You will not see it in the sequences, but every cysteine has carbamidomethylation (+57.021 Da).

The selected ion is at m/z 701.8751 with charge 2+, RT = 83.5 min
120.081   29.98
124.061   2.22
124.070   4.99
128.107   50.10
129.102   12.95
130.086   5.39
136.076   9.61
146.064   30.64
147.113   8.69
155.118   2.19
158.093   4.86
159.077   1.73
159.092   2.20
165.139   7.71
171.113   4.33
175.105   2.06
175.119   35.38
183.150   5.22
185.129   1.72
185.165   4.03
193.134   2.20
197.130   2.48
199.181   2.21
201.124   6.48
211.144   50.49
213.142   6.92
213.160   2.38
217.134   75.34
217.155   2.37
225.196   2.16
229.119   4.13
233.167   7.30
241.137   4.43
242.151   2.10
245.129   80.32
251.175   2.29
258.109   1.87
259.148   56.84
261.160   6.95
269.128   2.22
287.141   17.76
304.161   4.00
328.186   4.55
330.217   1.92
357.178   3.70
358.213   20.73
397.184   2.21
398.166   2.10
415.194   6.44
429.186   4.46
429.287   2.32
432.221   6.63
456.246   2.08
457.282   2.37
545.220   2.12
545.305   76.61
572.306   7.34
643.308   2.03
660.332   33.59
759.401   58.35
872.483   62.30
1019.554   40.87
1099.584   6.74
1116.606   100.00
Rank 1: [+42.0106]-LMPFIVDLQER (prob. 85%)
Mods: acetylation on the N-terminus; Error: +2.2 ppm; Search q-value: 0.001; Precursor neutral mass: 1401.736 Da
Marked peaks:
175.119 → y1+
304.161 → y2+
432.221 → y3+
545.305 → y4+
660.332 → y5+
759.401 → y6+
872.483 → y7+
1019.554 → y8+
1116.606 → y9+
287.141 → b2+
1099.584 → b9+
158.093 → y1-NH3+
415.194 → y3-NH3+
643.308 → y5-NH3+
128.107 → a1+
259.148 → a2+
185.165 → IV-CO internal
201.124 → DL-CO internal
213.160 → IV internal
217.134 → PF-CO internal
229.119 → DL internal
233.167 → FI-CO internal
242.151 → LQ internal
245.129 → PF internal
258.109 → QE internal
261.160 → FI internal
328.186 → IVD internal
357.178 → DLQ internal
358.213 → PFI internal
456.246 → VDLQ internal
457.282 → PFIV internal
572.306 → PFIVD internal
120.081 → immonium F

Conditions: Enzyme: trypsin. Fragmentation by HCD; spectra measured on Q Exactive.